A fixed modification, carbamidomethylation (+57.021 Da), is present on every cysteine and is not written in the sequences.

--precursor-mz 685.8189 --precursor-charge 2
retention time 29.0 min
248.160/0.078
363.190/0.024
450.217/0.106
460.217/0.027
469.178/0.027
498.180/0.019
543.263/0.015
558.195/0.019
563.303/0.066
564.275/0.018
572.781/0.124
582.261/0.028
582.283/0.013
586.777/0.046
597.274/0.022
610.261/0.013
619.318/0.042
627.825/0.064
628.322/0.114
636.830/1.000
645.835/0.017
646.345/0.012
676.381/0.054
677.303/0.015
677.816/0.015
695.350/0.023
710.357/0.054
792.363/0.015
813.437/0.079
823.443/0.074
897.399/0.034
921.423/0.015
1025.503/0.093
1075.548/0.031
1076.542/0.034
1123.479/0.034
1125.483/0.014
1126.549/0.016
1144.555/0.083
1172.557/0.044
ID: KS(ph)FDHLISDTK (prob. 99%)
Chemical formula: C57H92N15O22P
Calculated monoisotopic mass: 1369.6279 Da
Mass error: -3.4 ppm
Taxon: Homo sapiens
Measured neutral mass: 1369.623 Da
Ion assignments: 248.160 (y2), 363.190 (y3), 450.217 (y4), 460.217 (b4-H3PO4), 558.195 (b4), 563.303 (y5), 572.781 (y10-H3PO4++), 597.274 (b5-H3PO4), 636.830 (precursor-H3PO4++), 676.381 (y6), 677.303 (precursor-NH3++), 710.357 (b6-H3PO4), 813.437 (y7), 823.443 (b7-H3PO4), 921.423 (b7), 1025.503 (b9-H3PO4), 1075.548 (y9), 1076.542 (y9 isotope), 1123.479 (b9), 1126.549 (b10-H3PO4), 1144.555 (y10-H3PO4)

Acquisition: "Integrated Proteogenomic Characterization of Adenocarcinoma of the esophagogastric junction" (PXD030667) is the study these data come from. Biological source: Homo sapiens. Proteolysis: trypsin. The data come from autoflex.